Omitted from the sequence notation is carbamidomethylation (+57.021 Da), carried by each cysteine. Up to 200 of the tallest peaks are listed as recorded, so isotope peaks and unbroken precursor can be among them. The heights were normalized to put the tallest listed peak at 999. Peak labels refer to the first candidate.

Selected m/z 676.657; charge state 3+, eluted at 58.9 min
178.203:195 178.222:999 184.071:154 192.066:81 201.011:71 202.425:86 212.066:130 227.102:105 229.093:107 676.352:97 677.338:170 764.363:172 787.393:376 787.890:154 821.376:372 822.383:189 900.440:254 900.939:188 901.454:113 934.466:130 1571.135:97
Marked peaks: y6 764.363; y7 +G 821.376; y8 +L 934.466; y12++ 787.393; y14++ +PE 900.440; b2 +NN 229.093; b2-NH3 212.066; PE internal 227.102; y12++ isotope 787.890; y7 isotope 822.383; y14++ isotope 900.939
Top hit: NNPEPWNK[GG]LGPNDQYK
Confidence: probable, 90%
Backbone bonds with an ion: 5 of 15 | Precursor neutral mass: 2026.949 Da

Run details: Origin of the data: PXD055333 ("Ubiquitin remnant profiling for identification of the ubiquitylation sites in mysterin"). The biological source of the sample is Homo sapiens. The sample: strain: HEK293T; material: cells; extract: K-ε-GG ubiquitin remnant peptide enrichment. Digest: trypsin. Spectra were acquired by HCD fragmentation; the instrument was Orbitrap Fusion Lumos.